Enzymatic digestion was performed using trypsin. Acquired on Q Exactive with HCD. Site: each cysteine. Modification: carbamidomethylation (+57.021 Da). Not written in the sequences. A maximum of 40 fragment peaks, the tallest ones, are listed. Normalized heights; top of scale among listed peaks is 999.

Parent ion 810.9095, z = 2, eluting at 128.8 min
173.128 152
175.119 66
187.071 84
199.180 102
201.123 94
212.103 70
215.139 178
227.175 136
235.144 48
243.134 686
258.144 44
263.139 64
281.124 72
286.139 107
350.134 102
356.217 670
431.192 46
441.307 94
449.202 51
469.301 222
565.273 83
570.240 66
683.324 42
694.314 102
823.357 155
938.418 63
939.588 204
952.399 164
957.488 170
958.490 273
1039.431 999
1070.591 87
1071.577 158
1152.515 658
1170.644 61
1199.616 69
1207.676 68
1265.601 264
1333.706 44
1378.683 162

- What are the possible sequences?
  #1 IELLISEEEFNER 99%

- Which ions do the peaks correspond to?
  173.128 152 int. IS-CO
175.119 66 y1
187.071 84 ?
199.180 102 int. LL-CO
201.123 94 int. IS
212.103 70 ?
215.139 178 a2
227.175 136 int. LL
235.144 48 ?
243.134 686 b2
258.144 44 ?
263.139 64 ?
281.124 72 ?
286.139 107 ?
350.134 102 ?
356.217 670 b3
431.192 46 ?
441.307 94 a4
449.202 51 ?
469.301 222 b4
565.273 83 y4
570.240 66 ?
683.324 42 ?
694.314 102 y5
823.357 155 y6
938.418 63 ?
939.588 204 ?
952.399 164 y7
957.488 170 ?
958.490 273 ?
1039.431 999 y8
1070.591 87 ?
1071.577 158 ?
1152.515 658 y9
1170.644 61 ?
1199.616 69 ?
1207.676 68 ?
1265.601 264 y10
1333.706 44 ?
1378.683 162 y11

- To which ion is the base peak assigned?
  m/z 1039.431: y8, the last 8 residues (SEEEFNER), charge 1+.

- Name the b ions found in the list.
  b2, b3 and b4.

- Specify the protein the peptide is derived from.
  Dihydroxy-acid dehydratase (ilvD, O67009), residues 509 to 521.